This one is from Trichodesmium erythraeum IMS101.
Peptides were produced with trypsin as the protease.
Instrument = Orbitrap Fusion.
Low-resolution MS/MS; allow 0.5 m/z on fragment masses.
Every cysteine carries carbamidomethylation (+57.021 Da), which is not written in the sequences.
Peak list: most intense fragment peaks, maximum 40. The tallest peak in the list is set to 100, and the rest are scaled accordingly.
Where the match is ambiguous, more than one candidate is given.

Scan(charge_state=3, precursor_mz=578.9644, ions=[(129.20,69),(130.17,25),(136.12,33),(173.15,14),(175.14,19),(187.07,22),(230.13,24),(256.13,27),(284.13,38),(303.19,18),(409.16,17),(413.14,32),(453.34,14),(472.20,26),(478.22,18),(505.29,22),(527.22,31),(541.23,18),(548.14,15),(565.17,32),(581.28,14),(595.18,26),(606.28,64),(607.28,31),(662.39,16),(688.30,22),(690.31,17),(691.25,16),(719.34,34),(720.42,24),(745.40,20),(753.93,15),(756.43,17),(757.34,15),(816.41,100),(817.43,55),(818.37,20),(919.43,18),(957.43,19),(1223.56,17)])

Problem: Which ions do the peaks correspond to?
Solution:
303.19 y2+
505.29 y4+
606.28 y5+
719.34 y6+
816.41 y7+
409.16 y7++
230.13 b2+
756.43 b6+
919.43 b7+
565.17 b9++
136.12 imm Y
607.28 y5+ iso1

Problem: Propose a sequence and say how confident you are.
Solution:
  TKPWENYPLTSDRK	high, 99%

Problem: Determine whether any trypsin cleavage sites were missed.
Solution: 1 missed, following R13.

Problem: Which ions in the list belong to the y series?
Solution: y2, y4, y5, y6 and y7.

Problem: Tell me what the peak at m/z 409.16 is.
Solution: The peak at m/z 409.16 is assigned to y7++, which represents the last 7 residues (PLTSDRK), charge 2+.

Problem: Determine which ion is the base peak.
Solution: The ion y7+ gives the peak at m/z 816.41; it corresponds to the last 7 residues (PLTSDRK), charge 1+.